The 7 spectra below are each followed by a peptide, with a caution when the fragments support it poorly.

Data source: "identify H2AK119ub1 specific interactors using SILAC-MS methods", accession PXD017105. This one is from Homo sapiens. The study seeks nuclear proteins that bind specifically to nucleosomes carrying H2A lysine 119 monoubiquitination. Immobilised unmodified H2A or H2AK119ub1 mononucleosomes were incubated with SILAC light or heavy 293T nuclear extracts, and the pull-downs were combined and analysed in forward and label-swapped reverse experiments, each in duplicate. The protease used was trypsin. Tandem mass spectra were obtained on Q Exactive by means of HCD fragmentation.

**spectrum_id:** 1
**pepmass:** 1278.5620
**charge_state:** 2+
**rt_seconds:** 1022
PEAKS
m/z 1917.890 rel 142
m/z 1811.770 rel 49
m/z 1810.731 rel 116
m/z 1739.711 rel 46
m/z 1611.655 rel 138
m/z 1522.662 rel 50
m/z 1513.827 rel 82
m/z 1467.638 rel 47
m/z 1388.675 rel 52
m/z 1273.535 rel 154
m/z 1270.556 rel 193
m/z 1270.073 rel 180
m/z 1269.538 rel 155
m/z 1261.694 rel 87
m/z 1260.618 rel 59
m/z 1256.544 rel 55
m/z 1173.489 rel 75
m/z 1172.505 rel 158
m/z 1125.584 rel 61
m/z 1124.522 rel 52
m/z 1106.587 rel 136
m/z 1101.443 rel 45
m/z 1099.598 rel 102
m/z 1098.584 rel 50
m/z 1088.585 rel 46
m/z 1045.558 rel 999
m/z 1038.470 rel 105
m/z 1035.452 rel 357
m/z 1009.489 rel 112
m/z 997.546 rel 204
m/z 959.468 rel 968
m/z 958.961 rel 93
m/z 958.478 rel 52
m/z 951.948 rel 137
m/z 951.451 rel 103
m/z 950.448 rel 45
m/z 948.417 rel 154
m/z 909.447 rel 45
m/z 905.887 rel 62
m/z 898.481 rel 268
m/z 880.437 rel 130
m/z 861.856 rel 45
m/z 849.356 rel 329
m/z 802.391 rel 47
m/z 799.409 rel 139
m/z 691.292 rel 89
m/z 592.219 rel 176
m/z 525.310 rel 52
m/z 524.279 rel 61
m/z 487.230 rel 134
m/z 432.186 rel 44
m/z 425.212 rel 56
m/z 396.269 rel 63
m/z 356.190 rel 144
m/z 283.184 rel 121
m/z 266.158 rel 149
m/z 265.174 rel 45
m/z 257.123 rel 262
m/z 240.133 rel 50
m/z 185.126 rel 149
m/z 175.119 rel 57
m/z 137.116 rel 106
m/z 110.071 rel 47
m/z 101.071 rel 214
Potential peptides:
* AGQVMC[Carbamidomethyl]VAQGSGHTHSVGTVC[Carbamidomethyl]C[Carbamidomethyl]SR[Label:13C(6)15N(4)] - 99%
Labelled peaks:
185.126: y1
432.186: y3
592.219: y4
691.292: y5
849.356: y7
948.417: y8
1035.452: y9
1172.505: y10
1467.638: y13
905.887: y17²⁺
257.123: b3
356.190: b4
487.230: b5
1256.544: y11-NH3
861.856: y16-NH3²⁺
101.071: a2
1269.538: prec-H2O²⁺
425.212: int(THSV)
110.071: immonium H

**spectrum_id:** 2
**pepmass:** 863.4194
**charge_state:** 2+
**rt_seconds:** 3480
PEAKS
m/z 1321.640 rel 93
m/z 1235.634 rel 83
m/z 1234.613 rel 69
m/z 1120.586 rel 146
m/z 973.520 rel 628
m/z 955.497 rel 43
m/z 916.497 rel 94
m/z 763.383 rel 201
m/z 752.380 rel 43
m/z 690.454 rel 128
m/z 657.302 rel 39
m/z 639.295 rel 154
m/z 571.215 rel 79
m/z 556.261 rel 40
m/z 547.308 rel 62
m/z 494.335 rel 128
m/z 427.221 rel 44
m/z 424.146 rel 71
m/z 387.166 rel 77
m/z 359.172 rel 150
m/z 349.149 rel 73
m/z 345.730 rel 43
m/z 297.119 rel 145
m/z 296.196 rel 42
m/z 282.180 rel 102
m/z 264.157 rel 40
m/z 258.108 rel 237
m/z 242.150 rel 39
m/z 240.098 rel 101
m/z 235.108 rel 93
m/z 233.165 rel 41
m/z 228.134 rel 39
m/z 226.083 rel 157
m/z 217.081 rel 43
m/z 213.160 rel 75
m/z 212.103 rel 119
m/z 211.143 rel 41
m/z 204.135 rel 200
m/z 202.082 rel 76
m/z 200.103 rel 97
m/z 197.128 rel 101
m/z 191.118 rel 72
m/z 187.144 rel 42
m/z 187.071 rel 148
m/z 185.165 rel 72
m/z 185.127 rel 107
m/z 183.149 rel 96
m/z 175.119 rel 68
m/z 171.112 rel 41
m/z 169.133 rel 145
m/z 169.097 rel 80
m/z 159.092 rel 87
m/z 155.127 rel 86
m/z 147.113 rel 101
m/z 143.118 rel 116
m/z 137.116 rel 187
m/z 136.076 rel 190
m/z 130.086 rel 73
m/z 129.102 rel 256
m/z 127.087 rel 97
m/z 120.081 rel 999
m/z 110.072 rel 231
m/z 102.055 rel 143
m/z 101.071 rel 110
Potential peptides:
* EGAFSNFPISEE[Carbamidomethyl]TIK - 70%
Labelled peaks:
147.113: y1
547.308: y4
763.383: y6
973.520: y8
1120.586: y9
187.071: b2
258.108: b3
129.102: y1-H2O
130.086: y1-NH3
240.098: b3-H2O
387.166: b4-H2O
102.055: a1
349.149: int(FSN)
359.172: int(NFP)
427.221: int(PISE)
120.081: immonium F

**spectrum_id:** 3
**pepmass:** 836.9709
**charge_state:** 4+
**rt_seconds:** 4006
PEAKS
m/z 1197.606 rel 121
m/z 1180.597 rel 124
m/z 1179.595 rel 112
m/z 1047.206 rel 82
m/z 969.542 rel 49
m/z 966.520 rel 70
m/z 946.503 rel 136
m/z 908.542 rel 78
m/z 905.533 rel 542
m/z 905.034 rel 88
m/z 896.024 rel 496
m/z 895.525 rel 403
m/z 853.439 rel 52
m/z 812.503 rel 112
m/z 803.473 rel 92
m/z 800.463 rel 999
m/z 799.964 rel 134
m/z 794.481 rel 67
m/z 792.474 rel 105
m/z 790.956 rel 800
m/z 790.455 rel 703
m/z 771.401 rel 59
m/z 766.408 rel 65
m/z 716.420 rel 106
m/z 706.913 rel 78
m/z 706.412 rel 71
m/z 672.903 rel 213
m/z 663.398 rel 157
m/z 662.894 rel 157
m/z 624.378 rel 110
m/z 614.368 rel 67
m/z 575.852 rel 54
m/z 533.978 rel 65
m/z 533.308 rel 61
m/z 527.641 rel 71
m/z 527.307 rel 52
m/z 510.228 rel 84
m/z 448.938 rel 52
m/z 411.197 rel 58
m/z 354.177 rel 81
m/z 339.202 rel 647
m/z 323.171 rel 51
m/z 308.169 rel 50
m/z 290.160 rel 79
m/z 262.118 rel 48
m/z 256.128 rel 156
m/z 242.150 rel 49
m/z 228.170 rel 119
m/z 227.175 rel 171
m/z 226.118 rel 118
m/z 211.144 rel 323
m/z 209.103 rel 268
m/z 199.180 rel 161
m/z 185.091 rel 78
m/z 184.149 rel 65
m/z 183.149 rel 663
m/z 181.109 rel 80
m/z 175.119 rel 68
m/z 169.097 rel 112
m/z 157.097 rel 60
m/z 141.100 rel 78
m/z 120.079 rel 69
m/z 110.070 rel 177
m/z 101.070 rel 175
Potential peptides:
* ILEGPQQSLSGSPLQPIPASPPPQIPPGLR[Label:13C(6)15N(4)]PR[Label:13C(6)15N(4)] - 90%
Labelled peaks:
812.503: y7
575.852: y10²⁺
624.378: y11²⁺
672.903: y12²⁺
448.938: y12³⁺
716.420: y13²⁺
800.463: y15²⁺
533.978: y15³⁺
905.533: y17²⁺
227.175: b2
766.408: b7
853.439: b8
966.520: b9
1197.606: b12
1179.595: b12-H2O
199.180: a2
256.128: int(PAS)
323.171: int(PPQ)
339.202: int(PLQ)
354.177: int(PQQ)
411.197: int(GPQQ)
533.308: int(PPPQI)
101.070: immonium Q
1180.597: b12-H2O+i

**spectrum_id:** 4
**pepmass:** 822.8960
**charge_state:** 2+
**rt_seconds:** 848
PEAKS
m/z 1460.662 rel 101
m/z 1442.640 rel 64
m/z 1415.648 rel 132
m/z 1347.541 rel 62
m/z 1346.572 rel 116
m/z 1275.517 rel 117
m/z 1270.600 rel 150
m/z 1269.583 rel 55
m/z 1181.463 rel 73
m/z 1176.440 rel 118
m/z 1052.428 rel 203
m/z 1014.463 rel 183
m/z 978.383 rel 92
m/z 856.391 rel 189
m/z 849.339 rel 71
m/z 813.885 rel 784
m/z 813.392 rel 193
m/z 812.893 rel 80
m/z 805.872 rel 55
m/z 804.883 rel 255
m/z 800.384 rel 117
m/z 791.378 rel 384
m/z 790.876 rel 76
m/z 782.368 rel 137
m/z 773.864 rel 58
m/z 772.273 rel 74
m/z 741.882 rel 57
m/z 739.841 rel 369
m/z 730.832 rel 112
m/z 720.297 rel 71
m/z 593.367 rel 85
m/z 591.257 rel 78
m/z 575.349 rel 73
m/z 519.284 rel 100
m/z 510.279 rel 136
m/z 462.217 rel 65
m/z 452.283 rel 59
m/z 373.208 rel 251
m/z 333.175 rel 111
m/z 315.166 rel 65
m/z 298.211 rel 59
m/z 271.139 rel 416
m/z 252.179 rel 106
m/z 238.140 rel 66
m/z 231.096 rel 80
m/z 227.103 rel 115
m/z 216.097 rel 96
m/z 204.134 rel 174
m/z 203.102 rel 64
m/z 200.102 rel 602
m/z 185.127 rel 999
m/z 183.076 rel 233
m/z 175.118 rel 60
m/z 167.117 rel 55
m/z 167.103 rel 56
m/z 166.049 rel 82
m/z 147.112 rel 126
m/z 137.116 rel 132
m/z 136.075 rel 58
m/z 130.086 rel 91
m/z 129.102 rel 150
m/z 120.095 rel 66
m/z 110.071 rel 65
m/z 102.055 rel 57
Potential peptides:
* TNYNDR[Label:13C(6)15N(4)]YDEIR[Label:13C(6)15N(4)]R[Label:13C(6)15N(4)] - 45%
Labelled peaks:
185.127: y1
593.367: y4
519.284: y7²⁺
216.097: b2
1052.428: b8
1181.463: b9
1460.662: b11
730.832: b11²⁺
167.117: y1-H2O
575.349: y4-H2O
510.279: y7-H2O²⁺
1442.640: b11-H2O
813.885: prec-H2O²⁺
102.055: immonium E
136.075: immonium Y

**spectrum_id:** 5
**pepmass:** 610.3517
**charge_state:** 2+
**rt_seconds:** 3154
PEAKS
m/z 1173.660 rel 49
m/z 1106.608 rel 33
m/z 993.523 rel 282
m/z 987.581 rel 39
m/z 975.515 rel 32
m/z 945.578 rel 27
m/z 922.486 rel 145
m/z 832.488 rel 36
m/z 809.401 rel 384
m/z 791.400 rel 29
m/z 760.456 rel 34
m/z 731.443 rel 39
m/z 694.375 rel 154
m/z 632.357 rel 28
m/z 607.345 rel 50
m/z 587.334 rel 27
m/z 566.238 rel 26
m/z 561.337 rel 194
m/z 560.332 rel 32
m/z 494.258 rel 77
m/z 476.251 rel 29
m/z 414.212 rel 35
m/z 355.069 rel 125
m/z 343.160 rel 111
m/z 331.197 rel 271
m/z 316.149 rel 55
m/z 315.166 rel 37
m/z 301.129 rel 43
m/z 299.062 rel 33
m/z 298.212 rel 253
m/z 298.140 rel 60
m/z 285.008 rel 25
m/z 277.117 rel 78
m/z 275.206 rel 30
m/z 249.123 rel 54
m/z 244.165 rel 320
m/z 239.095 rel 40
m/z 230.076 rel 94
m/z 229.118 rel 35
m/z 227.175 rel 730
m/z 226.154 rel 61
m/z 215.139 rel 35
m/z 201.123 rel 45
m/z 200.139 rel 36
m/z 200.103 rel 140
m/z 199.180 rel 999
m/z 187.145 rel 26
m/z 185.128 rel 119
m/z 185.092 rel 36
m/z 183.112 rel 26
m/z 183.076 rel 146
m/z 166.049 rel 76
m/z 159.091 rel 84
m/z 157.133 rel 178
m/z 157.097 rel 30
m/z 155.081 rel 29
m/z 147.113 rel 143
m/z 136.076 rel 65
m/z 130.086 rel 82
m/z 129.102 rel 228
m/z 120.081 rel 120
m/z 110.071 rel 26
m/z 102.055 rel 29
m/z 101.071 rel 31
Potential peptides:
* LLALN[Deamidated]SLYSPK - 99%
Labelled peaks:
147.113: y1
244.165: y2
331.197: y3
494.258: y4
607.345: y5
694.375: y6
809.401: y7
922.486: y8
993.523: y9
1106.608: y10
227.175: b2
298.212: b3
129.102: y1-H2O
130.086: y1-NH3
226.154: y2-H2O
476.251: y4-H2O
975.515: y9-H2O
199.180: a2
157.097: int(SP-CO)
157.133: int(LA-CO)
183.112: int(SL-H2O)
185.092: int(SP)
185.128: int(LA)
201.123: int(SL)
229.118: int(LN[Deamidated])
298.140: int(LN[Deamidated]S-H2O)
316.149: int(LN[Deamidated]S)
136.076: immonium Y

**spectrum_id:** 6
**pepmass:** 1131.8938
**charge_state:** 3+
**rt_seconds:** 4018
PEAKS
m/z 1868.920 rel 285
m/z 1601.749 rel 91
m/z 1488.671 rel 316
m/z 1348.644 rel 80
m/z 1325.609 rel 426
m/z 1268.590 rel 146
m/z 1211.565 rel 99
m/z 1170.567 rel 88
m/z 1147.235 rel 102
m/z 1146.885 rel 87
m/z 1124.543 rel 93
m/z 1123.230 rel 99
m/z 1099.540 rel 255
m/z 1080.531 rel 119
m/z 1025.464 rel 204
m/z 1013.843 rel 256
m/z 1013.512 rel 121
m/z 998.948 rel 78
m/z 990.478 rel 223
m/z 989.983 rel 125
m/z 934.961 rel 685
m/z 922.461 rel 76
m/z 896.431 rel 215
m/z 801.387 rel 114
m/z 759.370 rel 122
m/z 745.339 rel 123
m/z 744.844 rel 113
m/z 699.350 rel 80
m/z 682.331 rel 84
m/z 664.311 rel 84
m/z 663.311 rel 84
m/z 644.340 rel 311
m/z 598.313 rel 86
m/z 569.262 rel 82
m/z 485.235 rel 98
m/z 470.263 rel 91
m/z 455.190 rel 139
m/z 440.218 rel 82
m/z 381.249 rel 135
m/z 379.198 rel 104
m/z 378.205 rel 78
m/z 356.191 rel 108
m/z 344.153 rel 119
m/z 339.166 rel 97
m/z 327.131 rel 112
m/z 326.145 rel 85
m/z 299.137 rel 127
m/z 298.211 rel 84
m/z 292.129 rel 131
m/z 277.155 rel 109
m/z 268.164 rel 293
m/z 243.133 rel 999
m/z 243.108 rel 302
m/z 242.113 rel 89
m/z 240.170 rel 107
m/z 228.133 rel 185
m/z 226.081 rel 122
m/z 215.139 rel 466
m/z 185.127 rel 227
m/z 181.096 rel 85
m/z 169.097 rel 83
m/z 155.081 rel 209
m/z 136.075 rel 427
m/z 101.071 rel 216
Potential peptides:
* IEINQTGTTLYYQPGLLYGGSVEHDC[Carbamidomethyl]SVLR[Label:13C(6)15N(4)] - 99%
Labelled peaks:
185.127: y1
298.211: y2
644.340: y5
759.370: y6
896.431: y7
1025.464: y8
1124.543: y9
1211.565: y10
1268.590: y11
1325.609: y12
663.311: y12²⁺
1488.671: y13
744.844: y13²⁺
1601.749: y14
801.387: y14²⁺
1868.920: y17
934.961: y17²⁺
1080.531: y19²⁺
243.133: b2
470.263: b4
598.313: b5
989.983: y18-H2O²⁺
990.478: y18-NH3²⁺
682.331: b6-NH3
215.139: a2
155.081: int(PG)
228.133: int(IN)
243.108: int(NQ)
268.164: int(PGL)
277.155: int(LY)
292.129: int(YQ)
299.137: int(YY-CO)
326.145: int(NQT-H2O)
327.131: int(YY)
344.153: int(NQT)
356.191: int(INQ)
378.205: int(TLY)
381.249: int(PGLL)
440.218: int(LYY)
455.190: int(YYQ)
485.235: int(EINQ)
101.071: immonium Q
136.075: immonium Y
745.339: y13²⁺+i

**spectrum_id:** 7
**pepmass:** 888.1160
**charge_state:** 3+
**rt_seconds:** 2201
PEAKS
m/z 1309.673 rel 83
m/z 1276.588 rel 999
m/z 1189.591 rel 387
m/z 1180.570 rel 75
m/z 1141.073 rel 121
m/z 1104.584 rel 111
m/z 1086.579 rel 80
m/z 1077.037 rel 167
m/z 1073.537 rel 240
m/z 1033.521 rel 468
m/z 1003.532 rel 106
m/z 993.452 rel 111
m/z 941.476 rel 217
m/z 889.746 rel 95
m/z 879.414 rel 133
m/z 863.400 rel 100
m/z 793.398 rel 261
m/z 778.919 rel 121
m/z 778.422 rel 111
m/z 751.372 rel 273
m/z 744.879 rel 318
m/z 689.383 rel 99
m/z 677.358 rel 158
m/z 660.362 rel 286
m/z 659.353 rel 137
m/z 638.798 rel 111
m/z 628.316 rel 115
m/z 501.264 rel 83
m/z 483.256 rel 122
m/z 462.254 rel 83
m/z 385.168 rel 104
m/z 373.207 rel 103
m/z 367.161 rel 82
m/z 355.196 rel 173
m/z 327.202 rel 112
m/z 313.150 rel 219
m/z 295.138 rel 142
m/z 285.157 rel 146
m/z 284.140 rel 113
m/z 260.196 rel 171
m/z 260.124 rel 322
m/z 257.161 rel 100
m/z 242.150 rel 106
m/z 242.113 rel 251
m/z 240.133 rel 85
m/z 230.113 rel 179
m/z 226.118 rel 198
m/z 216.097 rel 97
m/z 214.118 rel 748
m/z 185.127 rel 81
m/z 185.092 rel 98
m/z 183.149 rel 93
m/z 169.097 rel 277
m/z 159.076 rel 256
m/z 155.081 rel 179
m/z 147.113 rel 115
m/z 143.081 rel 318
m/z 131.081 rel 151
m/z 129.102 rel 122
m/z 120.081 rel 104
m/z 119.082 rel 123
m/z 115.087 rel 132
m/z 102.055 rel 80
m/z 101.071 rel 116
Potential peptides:
* AAAAPGASPSPGGDAAWSEAGPGPR[Label:13C(6)15N(4)]PLAR[Label:13C(6)15N(4)] - 90%
Labelled peaks:
185.127: y1
778.422: y15²⁺
941.476: y19²⁺
1033.521: y21²⁺
1077.037: y22²⁺
1141.073: y24²⁺
1189.591: y25²⁺
143.081: b2
214.118: b3
285.157: b4
115.087: a2
257.161: a4
216.097: int(GAS)
226.118: int(APG)
240.133: int(AAP)
242.113: int(SPG)
313.150: int(PGAS)
102.055: immonium E
778.919: y15²⁺+i